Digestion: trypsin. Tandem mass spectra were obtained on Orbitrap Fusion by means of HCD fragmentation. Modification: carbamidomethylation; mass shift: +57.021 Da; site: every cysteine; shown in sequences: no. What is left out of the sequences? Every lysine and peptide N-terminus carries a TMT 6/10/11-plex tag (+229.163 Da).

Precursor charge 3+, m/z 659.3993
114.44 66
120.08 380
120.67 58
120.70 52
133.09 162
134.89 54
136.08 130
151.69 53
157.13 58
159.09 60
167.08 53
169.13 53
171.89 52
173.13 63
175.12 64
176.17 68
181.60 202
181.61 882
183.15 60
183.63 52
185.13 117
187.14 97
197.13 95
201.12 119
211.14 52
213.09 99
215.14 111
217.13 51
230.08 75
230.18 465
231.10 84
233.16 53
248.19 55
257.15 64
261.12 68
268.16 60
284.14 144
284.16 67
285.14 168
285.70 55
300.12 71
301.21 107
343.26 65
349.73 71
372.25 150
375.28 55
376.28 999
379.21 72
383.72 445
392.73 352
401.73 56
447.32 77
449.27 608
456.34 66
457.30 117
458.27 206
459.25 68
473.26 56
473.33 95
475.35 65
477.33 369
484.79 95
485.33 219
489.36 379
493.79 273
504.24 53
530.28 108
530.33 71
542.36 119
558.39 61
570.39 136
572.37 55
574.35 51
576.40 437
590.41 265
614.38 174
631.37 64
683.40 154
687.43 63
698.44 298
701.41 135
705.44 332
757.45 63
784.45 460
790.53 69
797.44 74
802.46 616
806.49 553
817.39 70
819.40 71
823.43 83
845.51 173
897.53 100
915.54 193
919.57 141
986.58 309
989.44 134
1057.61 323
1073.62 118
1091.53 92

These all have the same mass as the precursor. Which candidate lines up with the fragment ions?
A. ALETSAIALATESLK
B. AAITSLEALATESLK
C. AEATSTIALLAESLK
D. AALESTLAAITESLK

Which one? D, AALESTLAAITESLK.

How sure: 0.99
Peak identities: b1 (301.21), b2 (372.25), y1 (376.28), b3 (485.33), y2 (489.36), y3-H2O (558.39), y3 (576.40), b4 (614.38), b5-H2O (683.40), y4-H2O (687.43), b5 (701.41), y4 (705.44), b6-H2O (784.45), b6 (802.46), y5 (806.49), b7-H2O (897.53), b7 (915.54), y6 (919.57), b8 (986.58), b9 (1057.61)